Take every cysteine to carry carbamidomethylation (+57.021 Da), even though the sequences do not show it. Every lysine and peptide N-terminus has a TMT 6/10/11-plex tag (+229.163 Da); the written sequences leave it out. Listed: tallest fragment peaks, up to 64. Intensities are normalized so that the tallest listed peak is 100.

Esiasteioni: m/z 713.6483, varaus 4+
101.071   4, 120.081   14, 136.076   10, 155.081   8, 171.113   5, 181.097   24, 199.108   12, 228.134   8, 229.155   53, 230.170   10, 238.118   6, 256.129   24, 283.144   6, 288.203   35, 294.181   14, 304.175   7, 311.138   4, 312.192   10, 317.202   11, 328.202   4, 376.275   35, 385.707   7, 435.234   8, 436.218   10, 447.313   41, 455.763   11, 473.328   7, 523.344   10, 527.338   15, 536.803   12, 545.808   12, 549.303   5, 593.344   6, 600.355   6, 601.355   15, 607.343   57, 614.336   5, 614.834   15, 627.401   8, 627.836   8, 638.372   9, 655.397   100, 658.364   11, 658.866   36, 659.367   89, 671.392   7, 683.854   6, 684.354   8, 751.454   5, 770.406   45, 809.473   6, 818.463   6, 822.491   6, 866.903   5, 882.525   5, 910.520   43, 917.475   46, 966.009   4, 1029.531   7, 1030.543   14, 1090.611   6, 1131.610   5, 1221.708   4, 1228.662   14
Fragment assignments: y1 (376.275), y2 (523.344), y3 (638.372), y4 (751.454), y5 (822.491), b6²⁺ (601.355), b12²⁺ (966.009), immonium Q (101.071), immonium F (120.081), intact tag (230.170)
Ranked matches:
- LPM(ox)EQKPNEFQNVALDFK (0.90)
Modifications: oxidation on M3 | Chemical formula: C121[13C]12H210N27[15N]3O36S | Calculated mass: 2850.5558 Da | Intensity explained: 11% | Cleavages seen: 7 of 17 | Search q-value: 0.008 | Order not fixed by the main ion series: L1-K6, P7-N12

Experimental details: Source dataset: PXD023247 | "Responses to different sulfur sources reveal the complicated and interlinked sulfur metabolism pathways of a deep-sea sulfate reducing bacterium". Derived from Oceanidesulfovibrio marinus. The sample: run type: fraction series; strain: CS1; material: cells. Proteins were subjected to digestion with trypsin. Fragmentation: HCD; instrument: Q Exactive Plus.